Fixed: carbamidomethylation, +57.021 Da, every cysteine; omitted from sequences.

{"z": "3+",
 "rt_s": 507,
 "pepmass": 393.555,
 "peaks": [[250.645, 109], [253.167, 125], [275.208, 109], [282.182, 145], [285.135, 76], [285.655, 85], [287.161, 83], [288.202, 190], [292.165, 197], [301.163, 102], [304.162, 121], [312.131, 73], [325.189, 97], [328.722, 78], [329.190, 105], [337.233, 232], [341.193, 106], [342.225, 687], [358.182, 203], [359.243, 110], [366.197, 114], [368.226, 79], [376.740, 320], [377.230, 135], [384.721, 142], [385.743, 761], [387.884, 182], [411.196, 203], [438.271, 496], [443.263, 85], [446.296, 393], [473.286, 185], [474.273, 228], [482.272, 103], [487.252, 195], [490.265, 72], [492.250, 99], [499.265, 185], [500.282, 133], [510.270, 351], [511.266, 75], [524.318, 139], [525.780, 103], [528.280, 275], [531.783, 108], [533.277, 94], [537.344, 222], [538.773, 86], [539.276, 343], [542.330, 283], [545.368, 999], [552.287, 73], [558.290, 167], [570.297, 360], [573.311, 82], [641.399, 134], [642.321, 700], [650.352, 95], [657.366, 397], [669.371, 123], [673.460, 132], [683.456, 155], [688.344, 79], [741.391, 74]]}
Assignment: IREENVYKK, 0.99
Monoisotopic mass: 1177.6455 Da; Explained intensity: 21%; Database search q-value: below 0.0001; Source protein: Cell division protein FtsA (ftsA, A0AAE6G4H3); Residues: 389-397; Protein's organism: Myxococcus xanthus; Measured neutral mass: 1177.643 Da; Stretches of unproven order: I1-E4
Fragment annotation:
275.208: y2
438.271: y3
537.344: y4
528.280: b4
642.321: b5
741.391: b6
253.167: b2-NH3
510.270: b4-H2O
500.282: a4
387.884: precursor-NH3(3+)
Apparently also in the isolation window: SHSVVVAGTHGK [z=3] - b3 312.131, y3 341.193, b4 411.196, y5 499.265, y6 570.297, y7 669.371

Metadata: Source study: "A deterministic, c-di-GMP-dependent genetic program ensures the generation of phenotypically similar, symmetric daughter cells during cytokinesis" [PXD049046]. The material is from Myxococcus xanthus. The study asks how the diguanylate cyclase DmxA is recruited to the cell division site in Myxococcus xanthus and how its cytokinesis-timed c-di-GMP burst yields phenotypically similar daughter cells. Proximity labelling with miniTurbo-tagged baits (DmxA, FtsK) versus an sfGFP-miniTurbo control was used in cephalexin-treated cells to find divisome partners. Sample details: material: cells; treatment: biotin 100 µM and cephalexin 35 µg/ml; time: 4 h; medium: 1% CTT liquid medium; extract: streptavidin enrichment of biotinylated proteins, on-bead tryptic digest. Proteins were cut into peptides with trypsin. Instrument and fragmentation method: Orbitrap Exploris 480, HCD.